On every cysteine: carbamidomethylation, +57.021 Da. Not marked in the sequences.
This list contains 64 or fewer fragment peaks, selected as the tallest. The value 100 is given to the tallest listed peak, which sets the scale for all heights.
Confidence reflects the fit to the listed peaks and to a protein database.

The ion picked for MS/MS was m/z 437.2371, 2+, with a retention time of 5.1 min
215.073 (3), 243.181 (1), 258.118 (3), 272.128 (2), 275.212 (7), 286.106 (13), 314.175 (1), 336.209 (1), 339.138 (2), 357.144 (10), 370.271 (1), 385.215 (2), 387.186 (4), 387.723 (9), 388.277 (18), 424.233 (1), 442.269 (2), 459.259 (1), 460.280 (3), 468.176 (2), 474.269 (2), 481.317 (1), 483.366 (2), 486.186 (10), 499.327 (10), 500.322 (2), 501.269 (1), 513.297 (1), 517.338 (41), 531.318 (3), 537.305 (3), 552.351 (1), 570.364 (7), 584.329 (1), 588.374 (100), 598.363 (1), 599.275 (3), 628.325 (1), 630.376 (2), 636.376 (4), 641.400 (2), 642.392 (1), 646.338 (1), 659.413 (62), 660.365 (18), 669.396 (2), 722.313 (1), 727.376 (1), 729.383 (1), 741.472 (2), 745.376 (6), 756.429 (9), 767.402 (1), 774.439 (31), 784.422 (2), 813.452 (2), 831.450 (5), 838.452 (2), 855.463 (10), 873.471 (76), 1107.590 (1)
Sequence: (+42.01)-GDAAELKK (99%)
Molecular formula: C37H64N10O14
Error: -0.8 ppm
Bond coverage: 7 of 7
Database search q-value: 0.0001
Peaks accounted for:
272.128  internal AAE
275.212  y2
286.106  b3
314.175  internal AEL
339.138  b4-H2O
357.144  b4
387.723  y7^2
442.269  internal AELK
468.176  b5-H2O
486.186  b5
499.327  y4-H2O
517.338  y4
570.364  y5-H2O
588.374  y5
599.275  b6
641.400  y6-H2O
642.392  y6-NH3
659.413  y6
727.376  b7
756.429  y7-H2O
774.439  y7
873.471  p

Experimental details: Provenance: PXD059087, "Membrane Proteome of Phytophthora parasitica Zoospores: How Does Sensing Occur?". Organism of origin: Phytophthora nicotianae. The study asks which membrane proteins of Phytophthora parasitica zoospores could mediate environmental sensing, and whether they are polarized between flagella and cell body. Flagella and cell bodies were separated by vortexing, enriched for membrane proteins, gel-fractionated into bands and analysed by label-free LC-MS/MS in four biological replicates per fraction. Experimental condition: material: zoospore flagella membrane fraction; time: zoospore stage; medium: V8 liquid medium, then 2% water agar for 7 days, zoospores released in water; extract: membrane-enriched (Mem-PER), SDS-PAGE gel band in-gel tryptic digest. For digestion, trypsin was used. The instrument was timsTOF Pro.